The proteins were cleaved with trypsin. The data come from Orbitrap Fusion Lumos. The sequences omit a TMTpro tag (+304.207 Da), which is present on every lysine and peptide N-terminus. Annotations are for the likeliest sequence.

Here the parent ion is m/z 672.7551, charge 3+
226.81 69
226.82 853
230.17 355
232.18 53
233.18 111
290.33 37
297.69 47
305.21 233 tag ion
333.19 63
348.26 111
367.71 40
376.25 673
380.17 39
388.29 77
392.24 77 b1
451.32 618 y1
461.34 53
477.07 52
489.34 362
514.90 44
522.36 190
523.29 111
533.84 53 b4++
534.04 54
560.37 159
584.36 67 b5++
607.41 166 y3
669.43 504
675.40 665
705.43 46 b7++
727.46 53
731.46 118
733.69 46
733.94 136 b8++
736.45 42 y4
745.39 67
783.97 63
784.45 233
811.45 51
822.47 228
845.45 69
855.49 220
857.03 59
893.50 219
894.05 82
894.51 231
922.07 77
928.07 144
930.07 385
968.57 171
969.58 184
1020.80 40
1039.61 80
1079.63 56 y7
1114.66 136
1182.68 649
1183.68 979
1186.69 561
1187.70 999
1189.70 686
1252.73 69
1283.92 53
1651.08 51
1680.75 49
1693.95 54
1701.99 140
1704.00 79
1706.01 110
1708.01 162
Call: SIKETLEGVK - 90%
Modified residues: only the fixed ones | Molecular formula: C72[13C]21H161N15[15N]6O26 | Monoisotopic mass: 2015.2448 Da | Precursor mass error: -0.7 ppm | Backbone bonds with an ion: 8 of 9 | Precursor neutral mass: 2015.243 Da
Looks chimeric with: ALADFAK, 2+, precursor 672.41. Ions: b2 489.34, y2 522.36, b3 560.37, y3 669.43, b4 675.40, y4 784.45, b5 822.47, y5 855.49, b6 893.50, y6 968.57